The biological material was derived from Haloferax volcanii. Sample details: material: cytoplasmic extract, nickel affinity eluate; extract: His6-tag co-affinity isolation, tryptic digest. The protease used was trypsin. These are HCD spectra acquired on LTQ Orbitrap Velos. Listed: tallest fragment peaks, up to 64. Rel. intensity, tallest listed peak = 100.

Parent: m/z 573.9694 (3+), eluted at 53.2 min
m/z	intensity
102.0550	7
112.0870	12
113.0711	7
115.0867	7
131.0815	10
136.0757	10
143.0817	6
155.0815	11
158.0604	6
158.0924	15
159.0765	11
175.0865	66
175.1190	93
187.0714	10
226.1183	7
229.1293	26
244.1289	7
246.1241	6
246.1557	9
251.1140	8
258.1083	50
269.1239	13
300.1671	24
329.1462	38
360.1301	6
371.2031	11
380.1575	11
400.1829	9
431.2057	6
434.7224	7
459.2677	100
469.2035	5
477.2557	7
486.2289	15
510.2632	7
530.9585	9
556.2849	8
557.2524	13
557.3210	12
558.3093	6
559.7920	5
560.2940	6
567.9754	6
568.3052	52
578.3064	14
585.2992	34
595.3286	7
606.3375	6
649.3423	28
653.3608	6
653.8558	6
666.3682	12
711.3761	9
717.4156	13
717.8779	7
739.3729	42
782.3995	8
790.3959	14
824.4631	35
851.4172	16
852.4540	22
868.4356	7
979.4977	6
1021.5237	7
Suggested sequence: EREAVPGLW[Oxidation]ATYRR (moderate)
Neutral mass: 1718.886 Da
Peak annotations: {"175.12": "y1", "568.31": "y9^2", "739.37": "b7", "824.46": "a8", "585.30": "b5", "649.34": "y5-17", "852.45": "b8", "851.42": "y6-17", "486.23": "b4", "158.09": "y1-17", "578.31": "y4-17", "269.12": "b2-17", "666.37": "y5", "112.09": "immonium R-17", "155.08": "internal PG", "136.08": "immonium Y", "711.38": "a7", "530.96": "y13^3", "434.72": "y6^2", "1021.52": "y8-17", "868.44": "y6", "717.88": "y12^2", "477.26": "y3-17", "595.33": "y4", "102.06": "a1", "653.36": "y11^2", "560.29": "y9-17^2 13C", "567.98": "p-18^3", "469.20": "b4-17", "559.79": "y9-17^2"}